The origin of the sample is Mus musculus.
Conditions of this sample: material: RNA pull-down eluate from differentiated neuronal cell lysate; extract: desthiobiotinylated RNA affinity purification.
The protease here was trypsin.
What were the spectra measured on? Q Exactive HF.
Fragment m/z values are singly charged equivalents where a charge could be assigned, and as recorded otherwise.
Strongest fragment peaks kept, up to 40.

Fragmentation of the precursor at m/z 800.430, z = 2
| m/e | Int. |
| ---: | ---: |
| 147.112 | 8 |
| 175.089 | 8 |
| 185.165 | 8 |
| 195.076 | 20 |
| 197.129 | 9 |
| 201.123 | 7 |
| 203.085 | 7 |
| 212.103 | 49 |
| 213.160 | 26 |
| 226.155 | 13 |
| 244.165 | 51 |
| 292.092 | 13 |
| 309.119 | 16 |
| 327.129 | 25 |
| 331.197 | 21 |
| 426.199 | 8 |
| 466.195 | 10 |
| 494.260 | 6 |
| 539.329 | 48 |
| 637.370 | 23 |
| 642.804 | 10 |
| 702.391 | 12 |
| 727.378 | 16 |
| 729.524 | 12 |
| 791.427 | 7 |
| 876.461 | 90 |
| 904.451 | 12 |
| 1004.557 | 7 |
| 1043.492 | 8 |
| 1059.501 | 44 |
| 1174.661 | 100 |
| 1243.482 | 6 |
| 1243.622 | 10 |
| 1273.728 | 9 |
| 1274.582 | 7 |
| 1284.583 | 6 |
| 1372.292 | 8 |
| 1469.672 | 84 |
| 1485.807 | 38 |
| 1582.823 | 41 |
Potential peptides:
* NPDVGLKPVWYSPK	firm, 99%
PTMs: none | Calculated monoisotopic mass: 1598.8457 Da | Share of listed intensity explained: 58% | Backbone bonds with an ion: 10 of 13 | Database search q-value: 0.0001 | Species: Mus musculus | Neutral mass: 1598.845 Da
What each peak is: 1174.661 is y10, 876.461 is y7, 244.165 is y2, 212.103 is b2, 1485.807 is y13, 327.129 is b3, 637.370 is y11^2+, 331.197 is y3, 195.076 is b2-NH3, 727.378 is b13^2+, 309.119 is b3-H2O, 226.155 is y2-H2O, 466.195 is b5-NH3, 197.129 is internal PV, 1273.728 is y11, 147.112 is y1, 426.199 is b4, 1004.557 is y8, 791.427 is precursor-H2O^2+, 494.260 is y4